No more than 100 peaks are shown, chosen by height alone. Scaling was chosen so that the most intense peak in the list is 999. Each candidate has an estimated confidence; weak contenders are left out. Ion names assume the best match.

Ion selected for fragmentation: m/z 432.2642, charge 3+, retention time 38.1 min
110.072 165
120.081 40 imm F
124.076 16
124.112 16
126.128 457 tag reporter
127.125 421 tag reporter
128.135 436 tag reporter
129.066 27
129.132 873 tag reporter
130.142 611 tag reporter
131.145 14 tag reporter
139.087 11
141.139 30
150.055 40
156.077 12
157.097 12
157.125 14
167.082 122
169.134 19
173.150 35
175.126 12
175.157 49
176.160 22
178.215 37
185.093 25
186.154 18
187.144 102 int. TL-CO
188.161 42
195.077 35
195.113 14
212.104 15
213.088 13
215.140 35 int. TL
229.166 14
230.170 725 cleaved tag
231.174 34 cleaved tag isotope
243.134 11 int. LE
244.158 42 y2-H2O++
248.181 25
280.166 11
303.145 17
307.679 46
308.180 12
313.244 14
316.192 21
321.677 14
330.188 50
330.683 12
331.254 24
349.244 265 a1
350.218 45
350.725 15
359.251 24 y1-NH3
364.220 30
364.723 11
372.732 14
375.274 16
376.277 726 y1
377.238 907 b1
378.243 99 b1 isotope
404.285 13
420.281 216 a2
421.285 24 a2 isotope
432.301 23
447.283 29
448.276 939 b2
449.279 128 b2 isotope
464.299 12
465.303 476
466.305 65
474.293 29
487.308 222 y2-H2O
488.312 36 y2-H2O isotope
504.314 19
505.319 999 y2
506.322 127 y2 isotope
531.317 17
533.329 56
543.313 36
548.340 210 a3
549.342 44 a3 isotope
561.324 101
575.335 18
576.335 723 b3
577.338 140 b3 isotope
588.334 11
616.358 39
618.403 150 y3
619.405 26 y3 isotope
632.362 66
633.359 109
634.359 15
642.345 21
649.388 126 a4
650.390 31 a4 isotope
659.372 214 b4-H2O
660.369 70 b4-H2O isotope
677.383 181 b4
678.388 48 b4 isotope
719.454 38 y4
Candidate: [TMT6plex]-FAQTLEK[TMT6plex]
Probability correct: 0.99
Formula: C54[13C]8H101N11[15N]2O16 | Bonds covered: 6 of 6 | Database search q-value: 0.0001 | Species: Mus musculus | Precursor neutral mass: 1293.771 Da | Order taken from the database: none

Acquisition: The analysed material came from Mus musculus. Conditions of this sample: run type: fraction series; material: soleus muscle. The peptides come from proteins digested with trypsin. Fragmentation: HCD; instrument: LTQ Orbitrap Elite.